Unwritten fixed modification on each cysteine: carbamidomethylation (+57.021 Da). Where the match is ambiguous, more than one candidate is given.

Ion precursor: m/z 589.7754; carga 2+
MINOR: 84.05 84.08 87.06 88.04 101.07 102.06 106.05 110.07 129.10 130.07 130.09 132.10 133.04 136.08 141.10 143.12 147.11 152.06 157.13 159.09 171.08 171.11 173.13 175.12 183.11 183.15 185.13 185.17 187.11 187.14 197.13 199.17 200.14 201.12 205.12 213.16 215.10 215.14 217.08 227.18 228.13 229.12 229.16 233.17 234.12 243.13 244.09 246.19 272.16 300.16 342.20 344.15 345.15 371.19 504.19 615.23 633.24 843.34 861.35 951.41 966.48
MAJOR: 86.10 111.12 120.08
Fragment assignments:
y(1) +S: 106.05
y(2) +V: 205.12
b(2) +TD: 217.08
b(5) +TDA: 504.19
b(6) +E: 633.24
b(8) +LD: 861.35
y(1)-H2O: 88.04
y(2)-H2O: 187.11
b(6)-H2O: 615.23
b(8)-H2O: 843.34
int LDL: 342.20
imm(E-H2O): 84.05
imm(L/I): 86.10
imm(E): 102.06
Possible identities:
1. TDTDAELDLVS (0.90)
Molecular formula: C48H79N11O23 | Calculated monoisotopic mass: 1177.5350 Da | Precursor error: +1.0 ppm | Matched intensity: 35% | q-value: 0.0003 | Source protein: C-1-tetrahydrofolate synthase, cytoplasmic (Mthfd1, Q922D8) | Protein positions: 761-771 | Order not shown by the fragments: T1-D2, T3-A5, L7-D8

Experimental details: The sample under study is from Mus musculus. Experimental condition: strain: NOD; material: pancreatic islets. Protease: trypsin. Note that the instrument was timsTOF. The peak lists were processed by MaxQuant, which moves fragments of known charge to their 1+ m/z.